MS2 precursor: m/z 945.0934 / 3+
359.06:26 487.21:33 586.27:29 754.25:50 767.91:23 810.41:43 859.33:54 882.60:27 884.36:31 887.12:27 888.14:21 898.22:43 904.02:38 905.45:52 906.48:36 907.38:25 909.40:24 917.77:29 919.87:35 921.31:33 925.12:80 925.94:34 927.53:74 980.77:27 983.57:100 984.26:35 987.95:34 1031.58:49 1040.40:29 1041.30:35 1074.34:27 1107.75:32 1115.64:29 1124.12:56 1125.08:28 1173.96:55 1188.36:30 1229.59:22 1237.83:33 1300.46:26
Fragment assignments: y3 +PDK 359.06, y4 +Q 487.21, y5 +V 586.27, y8 +SSV 859.33, b6 754.25, b11 1300.46, b17^2 987.95, b18^2 +S 1031.58, b21^2 +SVV 1173.96, b22^2 +Q 1237.83, b20-H2O^2 1115.64, y19^2 or b9-H2O 1040.40
Rank 1: QYYDAIC[+57.0215]SGEIC[+57.0215]NTEGISSVVQPDK
Estimated probability: 60%
Other contenders: QYYDALC[+57.0215]SGEIC[+57.0215]NTEGISSVVQPDK, probability 30%
Measured neutral mass: 2832.258 Da

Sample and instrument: Digestion of the proteins employed trypsin. Fragmentation type: CID. MS2 resolution: low (0.5 m/z tolerance).